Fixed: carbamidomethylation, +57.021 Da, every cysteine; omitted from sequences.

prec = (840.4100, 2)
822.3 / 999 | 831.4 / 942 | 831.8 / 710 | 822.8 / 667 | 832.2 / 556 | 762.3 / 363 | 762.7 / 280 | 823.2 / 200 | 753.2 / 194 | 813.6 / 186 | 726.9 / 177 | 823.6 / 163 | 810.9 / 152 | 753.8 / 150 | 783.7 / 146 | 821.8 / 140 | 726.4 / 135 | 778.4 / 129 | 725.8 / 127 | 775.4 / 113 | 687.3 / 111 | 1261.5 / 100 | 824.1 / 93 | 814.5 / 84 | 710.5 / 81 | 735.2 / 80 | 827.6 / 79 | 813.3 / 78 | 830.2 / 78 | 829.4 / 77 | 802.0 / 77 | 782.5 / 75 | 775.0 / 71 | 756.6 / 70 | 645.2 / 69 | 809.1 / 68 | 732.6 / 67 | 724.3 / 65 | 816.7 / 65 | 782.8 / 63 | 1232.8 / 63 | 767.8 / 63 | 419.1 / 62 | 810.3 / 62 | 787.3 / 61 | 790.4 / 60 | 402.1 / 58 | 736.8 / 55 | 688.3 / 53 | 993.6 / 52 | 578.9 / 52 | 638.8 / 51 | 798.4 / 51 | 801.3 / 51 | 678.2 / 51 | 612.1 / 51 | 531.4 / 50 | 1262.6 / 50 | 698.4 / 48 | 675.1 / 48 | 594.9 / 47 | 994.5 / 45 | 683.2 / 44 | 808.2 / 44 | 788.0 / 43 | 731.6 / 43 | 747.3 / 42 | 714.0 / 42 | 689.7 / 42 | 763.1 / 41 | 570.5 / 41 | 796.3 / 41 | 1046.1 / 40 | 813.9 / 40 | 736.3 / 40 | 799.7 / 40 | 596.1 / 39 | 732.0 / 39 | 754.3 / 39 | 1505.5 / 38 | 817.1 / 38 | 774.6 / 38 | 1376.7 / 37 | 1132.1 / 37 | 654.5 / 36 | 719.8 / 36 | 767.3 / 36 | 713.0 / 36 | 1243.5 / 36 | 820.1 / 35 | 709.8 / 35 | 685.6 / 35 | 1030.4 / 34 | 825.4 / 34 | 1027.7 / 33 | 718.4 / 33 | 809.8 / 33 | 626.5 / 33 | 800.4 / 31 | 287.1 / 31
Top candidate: RFDSEVSGDREVQR - 99%
Formula: C68H110N24O26
Monoisotopic mass: 1678.8023 Da
Error: +1.9 ppm
Explained intensity: 19%
Cleavages seen: 5 of 13
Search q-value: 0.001
Observed mass: 1678.805 Da
Order taken from the database: S4-D9, E11-R14
Marked peaks: {"b2-NH3": 287.1, "b3": 419.1, "y4": 531.4, "y5": 687.3, "y5 M+1": 688.3, "b13++ or y13-H2O++": 753.2, "y13++": 762.3, "prec-H2O++": 831.4, "y11-H2O": 1243.5, "y11": 1261.5, "y11 M+1": 1262.6, "y12": 1376.7}

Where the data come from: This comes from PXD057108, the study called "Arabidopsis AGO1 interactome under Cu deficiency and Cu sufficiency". The sample under study is from Arabidopsis thaliana. Experimental condition: strain: Col-0; material: seedlings; time: 12 days growth; extract: Strep-Tactin affinity purification of TST-AGO1 complexes. Digestion was done with trypsin. Fragment spectra were generated by CID and measured on Orbitrap Fusion. Expect fragment mass errors of up to 0.5 m/z.